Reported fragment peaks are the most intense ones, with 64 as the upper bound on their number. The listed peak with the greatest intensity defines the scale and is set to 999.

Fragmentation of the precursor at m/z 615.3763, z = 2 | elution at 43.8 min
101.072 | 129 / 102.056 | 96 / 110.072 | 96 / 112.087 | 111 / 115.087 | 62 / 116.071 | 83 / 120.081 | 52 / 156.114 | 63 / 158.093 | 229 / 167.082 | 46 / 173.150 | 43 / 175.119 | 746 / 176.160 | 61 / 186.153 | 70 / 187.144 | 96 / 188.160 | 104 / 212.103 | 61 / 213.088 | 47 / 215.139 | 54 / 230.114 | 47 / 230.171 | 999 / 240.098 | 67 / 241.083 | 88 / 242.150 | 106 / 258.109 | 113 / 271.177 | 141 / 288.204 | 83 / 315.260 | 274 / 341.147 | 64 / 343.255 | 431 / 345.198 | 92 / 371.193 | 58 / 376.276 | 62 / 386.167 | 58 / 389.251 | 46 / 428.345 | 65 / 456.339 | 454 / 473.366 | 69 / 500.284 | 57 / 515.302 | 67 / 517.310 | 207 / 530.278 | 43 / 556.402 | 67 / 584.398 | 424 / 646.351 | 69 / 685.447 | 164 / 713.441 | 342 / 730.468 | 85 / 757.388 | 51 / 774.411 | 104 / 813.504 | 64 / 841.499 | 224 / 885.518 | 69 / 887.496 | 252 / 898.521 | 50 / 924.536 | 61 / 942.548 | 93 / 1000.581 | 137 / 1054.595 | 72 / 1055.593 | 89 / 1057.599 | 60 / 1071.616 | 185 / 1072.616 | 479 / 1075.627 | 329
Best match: [TMT6plex]-LLQEQTLR
Probability correct: 99%
Modified residues: a TMT 6/10/11-plex tag on the N-terminus; Calculated mass: 1228.7342 Da; Precursor mass error: +3.1 ppm; Share of listed intensity explained: 71%; Backbone bonds with an ion: 7 of 7; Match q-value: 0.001; Organism: Mus musculus; Precursor neutral mass: 1228.738 Da
Assignments:
  101.072 imm Q
  102.056 imm E
  112.087 imm R-NH3
  158.093 y1-NH3
  175.119 y1
  187.144 internal TL-CO
  212.103 internal QT-H2O
  215.139 internal TL
  230.114 internal QT
  230.171 tag ion
  240.098 internal QE-H2O
  242.150 internal LQ
  258.109 internal QE
  271.177 y2-NH3
  288.204 y2
  315.260 a1
  343.255 b1
  371.193 internal LQE
  386.167 internal QEQ
  389.251 y3
  428.345 a2
  456.339 b2
  500.284 y4-NH3
  517.310 y4
  556.402 a3
  584.398 b3
  646.351 y5
  685.447 a4
  713.441 b4
  757.388 y6-NH3
  774.411 y6
  813.504 a5
  841.499 b5
  887.496 y7
  924.536 b6-H2O
  942.548 b6

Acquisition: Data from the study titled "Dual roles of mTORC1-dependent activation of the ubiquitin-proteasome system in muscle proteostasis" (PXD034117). Source organism: Mus musculus. Conditions of this sample: material: skeletal muscle. The proteins were cleaved with trypsin. The spectra were recorded on Q Exactive HF.